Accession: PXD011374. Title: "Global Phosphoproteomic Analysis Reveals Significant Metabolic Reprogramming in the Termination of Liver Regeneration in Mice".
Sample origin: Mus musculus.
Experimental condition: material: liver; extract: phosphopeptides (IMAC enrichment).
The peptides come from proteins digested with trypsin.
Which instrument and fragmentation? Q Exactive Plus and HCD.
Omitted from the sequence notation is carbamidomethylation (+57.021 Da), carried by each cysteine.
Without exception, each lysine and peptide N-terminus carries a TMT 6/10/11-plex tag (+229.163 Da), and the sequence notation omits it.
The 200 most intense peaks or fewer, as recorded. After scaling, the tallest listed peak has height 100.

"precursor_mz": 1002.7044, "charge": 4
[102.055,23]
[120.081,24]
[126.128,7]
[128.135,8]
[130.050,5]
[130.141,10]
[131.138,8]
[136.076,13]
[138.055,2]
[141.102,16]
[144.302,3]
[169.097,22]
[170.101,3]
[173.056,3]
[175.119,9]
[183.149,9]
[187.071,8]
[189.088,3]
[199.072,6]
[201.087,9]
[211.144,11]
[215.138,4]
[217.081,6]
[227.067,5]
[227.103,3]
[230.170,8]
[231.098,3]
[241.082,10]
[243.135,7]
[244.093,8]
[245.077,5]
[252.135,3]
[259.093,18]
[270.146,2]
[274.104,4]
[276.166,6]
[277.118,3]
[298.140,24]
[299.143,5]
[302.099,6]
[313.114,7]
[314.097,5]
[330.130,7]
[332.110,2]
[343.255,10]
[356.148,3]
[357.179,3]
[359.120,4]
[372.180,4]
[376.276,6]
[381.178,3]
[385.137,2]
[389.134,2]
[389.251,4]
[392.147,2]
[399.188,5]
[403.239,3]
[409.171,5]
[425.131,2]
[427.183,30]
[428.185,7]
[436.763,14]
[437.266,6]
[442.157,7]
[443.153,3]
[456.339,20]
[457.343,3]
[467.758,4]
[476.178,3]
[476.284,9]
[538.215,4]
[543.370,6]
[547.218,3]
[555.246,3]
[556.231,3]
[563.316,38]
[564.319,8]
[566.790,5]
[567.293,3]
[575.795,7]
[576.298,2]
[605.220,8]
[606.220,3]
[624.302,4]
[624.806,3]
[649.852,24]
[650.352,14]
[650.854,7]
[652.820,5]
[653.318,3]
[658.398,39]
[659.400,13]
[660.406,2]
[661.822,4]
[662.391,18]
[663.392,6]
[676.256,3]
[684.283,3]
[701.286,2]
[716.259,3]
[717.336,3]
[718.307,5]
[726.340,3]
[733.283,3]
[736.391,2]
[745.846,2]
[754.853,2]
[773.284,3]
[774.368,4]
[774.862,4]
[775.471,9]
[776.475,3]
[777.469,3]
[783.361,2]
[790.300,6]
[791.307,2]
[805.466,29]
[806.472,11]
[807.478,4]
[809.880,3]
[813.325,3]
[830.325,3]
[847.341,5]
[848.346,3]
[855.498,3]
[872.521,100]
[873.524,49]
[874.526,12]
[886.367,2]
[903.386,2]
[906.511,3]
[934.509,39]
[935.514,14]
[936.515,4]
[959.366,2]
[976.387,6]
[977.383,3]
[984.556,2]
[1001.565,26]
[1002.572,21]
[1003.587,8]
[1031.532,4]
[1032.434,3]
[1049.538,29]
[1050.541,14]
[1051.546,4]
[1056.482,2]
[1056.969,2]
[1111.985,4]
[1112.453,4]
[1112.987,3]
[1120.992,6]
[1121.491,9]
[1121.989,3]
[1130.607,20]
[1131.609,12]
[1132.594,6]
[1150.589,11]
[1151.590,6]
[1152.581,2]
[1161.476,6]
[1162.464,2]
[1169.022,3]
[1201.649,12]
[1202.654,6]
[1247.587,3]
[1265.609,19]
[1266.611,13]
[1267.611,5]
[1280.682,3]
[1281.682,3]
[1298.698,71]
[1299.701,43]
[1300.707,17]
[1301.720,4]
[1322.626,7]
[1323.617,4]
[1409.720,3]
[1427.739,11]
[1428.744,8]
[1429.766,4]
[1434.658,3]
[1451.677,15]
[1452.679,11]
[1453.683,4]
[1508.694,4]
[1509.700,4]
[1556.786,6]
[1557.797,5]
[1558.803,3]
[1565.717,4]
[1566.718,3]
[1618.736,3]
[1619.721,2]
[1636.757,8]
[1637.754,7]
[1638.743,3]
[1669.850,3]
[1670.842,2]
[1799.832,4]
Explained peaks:
175.12  y1+ +R
276.17  y2+ +T
389.25  y3+ +I
476.28  y4+ +S
563.32  y5+ +S
775.47  y7+ +LV
872.52  y8+ +P
436.76  y8++
1130.61  y10+ +EE
1201.65  y11+ +A
1298.70  y12+ +P
649.85  y12++
1427.74  y13+ +E
1556.79  y14+ +E
343.26  b1+ +L
456.34  b2+ +I
543.37  b3+ +S
658.40  b4+ +D
805.47  b5+ +F
934.51  b6+ +E
1049.54  b7+ +D
1150.59  b8+ +T
1265.61  b9+ +D
1322.63  b10+ +G
1451.68  b11+ +E
1508.69  b12+ +G
1565.72  b13+ +G
1636.76  b14+ +A
1799.83  b15+ +Y
855.50  y8-NH3+
1280.68  y12-H2O+
1281.68  y12-NH3+
1409.72  y13-H2O+
1031.53  b7-H2O+
1618.74  b14-H2O+
777.47  a5+
906.51  a6+
141.10  int PA-CO
169.10  int PA
173.06  int DG
183.15  int PL-CO
187.07  int GE
189.09  int DT-CO
199.07  int DT-H2O
201.09  int AE
211.14  int PL
215.14  int IT
217.08  int DT
227.07  int ED-H2O
227.10  int EP
231.10  int EE-CO
241.08  int EE-H2O
243.14  int EL
244.09  int NE
245.08  int ED
259.09  int EE
274.10  int TDG
277.12  int FE
298.14  int EPA
302.10  int DGE
314.10  int DTD-H2O
330.13  int AEE
332.11  int DTD
356.15  int EEP
357.18  int NEL
359.12  int DNE
372.18  int ELE
389.13  int DTDG
392.15  int DFE
427.18  int EEPA
102.06  imm E
120.08  imm F
136.08  imm Y
230.17  cleaved tag
126.13  reporter ion
128.14  reporter ion
130.14  reporter ion
131.14  reporter ion
170.10  int PA iso1
299.14  int EPA iso1
428.19  int EEPA iso1
437.27  y8++ iso1
457.34  b2+ iso1
564.32  y5+ iso1
650.35  y12++ iso1
650.85  y12++ iso2
659.40  b4+ iso1
660.41  b4+ iso2
776.48  y7+ iso1
806.47  b5+ iso1
807.48  b5+ iso2
873.52  y8+ iso1
874.53  y8+ iso2
935.51  b6+ iso1
936.52  b6+ iso2
1050.54  b7+ iso1
1051.55  b7+ iso2
1131.61  y10+ iso1
1151.59  b8+ iso1
1202.65  y11+ iso1
1266.61  b9+ iso1
1267.61  b9+ iso2
1299.70  y12+ iso1
1300.71  y12+ iso2
1301.72  y12+ iso3
1428.74  y13+ iso1
1452.68  b11+ iso1
1453.68  b11+ iso2
1509.70  b12+ iso1
1557.80  y14+ iso1
1558.80  y14+ iso2
1566.72  b13+ iso1
1637.75  b14+ iso1
Peptide call: LISDFEDTDGEGGAYT(ph)DNELEEPAEEPLVSSITR
Conf.: 0.90
Next best: LISDFEDTDGEGGAY(ph)TDNELEEPAEEPLVSSITR (confidence 0.05)
Too few site-determining ions to place the modification firmly.
Mods: phosphorylation on T16
Chemical formula: C165[13C]4H261N39[15N]O70P
Bond coverage: 27 of 33
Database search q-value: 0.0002
Measured neutral mass: 4006.788 Da
Stretches of unproven order: T16-L20, L28-V29